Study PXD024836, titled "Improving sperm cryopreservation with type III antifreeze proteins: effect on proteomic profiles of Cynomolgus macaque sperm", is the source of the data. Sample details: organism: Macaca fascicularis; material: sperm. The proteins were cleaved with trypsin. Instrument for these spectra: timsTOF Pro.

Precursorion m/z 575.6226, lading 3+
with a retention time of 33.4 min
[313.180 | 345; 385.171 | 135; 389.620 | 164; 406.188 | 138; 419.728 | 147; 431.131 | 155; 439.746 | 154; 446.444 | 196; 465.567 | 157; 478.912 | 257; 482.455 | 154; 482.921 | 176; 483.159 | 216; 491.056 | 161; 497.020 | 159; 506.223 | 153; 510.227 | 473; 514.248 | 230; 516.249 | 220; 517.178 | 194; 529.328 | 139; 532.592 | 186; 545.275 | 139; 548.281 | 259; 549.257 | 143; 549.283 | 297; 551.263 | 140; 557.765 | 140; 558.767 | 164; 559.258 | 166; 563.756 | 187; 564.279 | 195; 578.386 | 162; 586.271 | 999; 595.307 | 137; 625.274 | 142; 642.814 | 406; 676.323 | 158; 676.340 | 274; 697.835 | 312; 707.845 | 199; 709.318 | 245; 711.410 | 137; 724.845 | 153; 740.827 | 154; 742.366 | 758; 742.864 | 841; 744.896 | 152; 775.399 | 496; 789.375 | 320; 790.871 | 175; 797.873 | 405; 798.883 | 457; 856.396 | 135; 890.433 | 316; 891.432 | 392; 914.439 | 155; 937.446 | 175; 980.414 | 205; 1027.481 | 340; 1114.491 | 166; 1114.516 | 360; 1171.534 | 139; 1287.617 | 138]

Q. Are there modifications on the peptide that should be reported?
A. Nope.

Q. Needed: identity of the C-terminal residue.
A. R = arginine.

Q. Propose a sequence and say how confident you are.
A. LQAQLGSHDVQEMLR, probability 0.99

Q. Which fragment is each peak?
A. 313.180 b3, 514.248 y8^2+, 548.281 y4, 549.257 y9-17^2+, 557.765 y9^2+, 586.271 y10^2+, 642.814 y11^2+, 676.340 y5, 697.835 y12-18^2+, 742.366 y13^2+, 742.864 y13^2+ 13C, 775.399 y6, 797.873 y14-17^2+, 890.433 y7, 1027.481 y8, 1114.516 y9, 1171.534 y10

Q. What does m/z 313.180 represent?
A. The ion at m/z 313.180 is b3, corresponding to the first 3 residues (LQA), charge 1+.